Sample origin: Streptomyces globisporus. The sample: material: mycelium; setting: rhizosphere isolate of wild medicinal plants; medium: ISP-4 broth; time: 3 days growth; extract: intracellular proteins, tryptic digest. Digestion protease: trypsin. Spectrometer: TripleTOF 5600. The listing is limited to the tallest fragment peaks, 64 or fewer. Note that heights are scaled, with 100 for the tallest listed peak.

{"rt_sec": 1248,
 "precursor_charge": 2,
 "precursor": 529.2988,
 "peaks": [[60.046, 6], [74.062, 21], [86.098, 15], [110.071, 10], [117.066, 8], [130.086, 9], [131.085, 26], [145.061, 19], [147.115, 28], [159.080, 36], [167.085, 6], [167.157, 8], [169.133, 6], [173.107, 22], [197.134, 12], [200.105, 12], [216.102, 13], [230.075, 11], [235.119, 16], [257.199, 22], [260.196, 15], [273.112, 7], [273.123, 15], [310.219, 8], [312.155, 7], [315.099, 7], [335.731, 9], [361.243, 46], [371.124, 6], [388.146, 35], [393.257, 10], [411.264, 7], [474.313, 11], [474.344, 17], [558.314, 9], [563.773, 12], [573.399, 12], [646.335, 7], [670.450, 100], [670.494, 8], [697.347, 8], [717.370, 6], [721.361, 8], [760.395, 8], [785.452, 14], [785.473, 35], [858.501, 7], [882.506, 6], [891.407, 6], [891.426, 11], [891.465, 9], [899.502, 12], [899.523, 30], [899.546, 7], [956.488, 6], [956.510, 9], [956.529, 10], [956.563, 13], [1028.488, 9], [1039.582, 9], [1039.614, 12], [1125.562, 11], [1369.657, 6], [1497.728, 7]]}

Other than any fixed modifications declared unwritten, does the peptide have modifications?
None to report.

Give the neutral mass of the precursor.
1056.583 Da, obtained as 2 × (m/z − 1.00728).

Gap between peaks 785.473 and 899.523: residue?
With a residue mass of 114.043, asparagine (N) matches the gap of 114.050.

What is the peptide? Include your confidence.
TGNDPVITLK [almost certain, 99%]

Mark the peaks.
immonium L/I 86.098, y1-NH3 130.086, y1 147.115, int ND 230.075, y2 260.196, b3 273.123, int DPV 312.155, y6 2+ 335.731, y3 361.243, b4-NH3 371.124, b4 388.146, y5 573.399, y6 670.450, b7 697.347, y7 785.473, y8-NH3 882.506, y8 899.523, y9 956.529

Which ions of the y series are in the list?
y1, y2, y3, y5, y6, y7, y8 and y9.

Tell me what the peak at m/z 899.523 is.
The peak at m/z 899.523 is y8: the last 8 residues (NDPVITLK), charge 1+.

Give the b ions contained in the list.
b3, b4 and b7.

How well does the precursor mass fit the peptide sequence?
The calculated m/z equals 529.2980; accordingly, the error equals +1.4 ppm.